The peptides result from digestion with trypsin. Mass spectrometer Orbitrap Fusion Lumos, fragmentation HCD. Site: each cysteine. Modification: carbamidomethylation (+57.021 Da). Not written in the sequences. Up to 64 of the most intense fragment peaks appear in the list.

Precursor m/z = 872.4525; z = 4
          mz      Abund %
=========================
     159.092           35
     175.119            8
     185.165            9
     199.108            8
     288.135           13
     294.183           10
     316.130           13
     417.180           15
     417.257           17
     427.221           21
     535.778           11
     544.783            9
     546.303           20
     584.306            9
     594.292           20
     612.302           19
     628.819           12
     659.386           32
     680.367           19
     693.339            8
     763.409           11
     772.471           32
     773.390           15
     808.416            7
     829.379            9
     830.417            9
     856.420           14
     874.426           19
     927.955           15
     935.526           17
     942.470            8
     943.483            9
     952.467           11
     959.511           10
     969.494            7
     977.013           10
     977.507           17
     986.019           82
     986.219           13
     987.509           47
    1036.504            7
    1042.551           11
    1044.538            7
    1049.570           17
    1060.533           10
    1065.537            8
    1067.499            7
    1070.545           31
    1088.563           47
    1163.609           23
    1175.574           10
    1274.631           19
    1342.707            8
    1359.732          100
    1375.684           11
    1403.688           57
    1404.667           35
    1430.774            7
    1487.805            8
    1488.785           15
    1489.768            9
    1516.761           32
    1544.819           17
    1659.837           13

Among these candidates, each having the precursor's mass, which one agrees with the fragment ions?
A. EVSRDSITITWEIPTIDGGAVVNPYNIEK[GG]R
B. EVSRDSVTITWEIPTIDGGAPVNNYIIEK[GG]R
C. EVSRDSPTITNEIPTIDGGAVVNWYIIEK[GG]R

B, which is EVSRDSVTITWEIPTIDGGAPVNNYIIEK[GG]R. Matches (b and y ions) = 4 for A, 25 for B and 6 for C.

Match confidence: 99%
Annotation: immonium W 159.092, y1 175.119, int PT 199.108, int TW 288.135, int WE 316.130, y2 417.257, int PTID 427.221, b10-H2O^2+ 535.778, b10^2+ 544.783, y3 546.303, b11-H2O^2+ 628.819, y4 659.386, y10^2+ 680.367, b12-H2O^2+ 693.339, y5 772.471, b7 773.390, y14^2+ 830.417, b8-H2O 856.420, b8 874.426, y6 935.526, a9 959.511, b9-H2O 969.494, y17-H2O^2+ 977.013, y17-NH3^2+ 977.507, y17^2+ 986.019, b9 987.509, y18^2+ 1042.551, y7 1049.570, b10-H2O 1070.545, b10 1088.563, y8 1163.609, b11 1274.631, y10-NH3 1342.707, y10 1359.732, a12 1375.684, b12 1403.688, y11 1430.774, y12 1487.805, b13 1516.761, y13 1544.819, y14 1659.837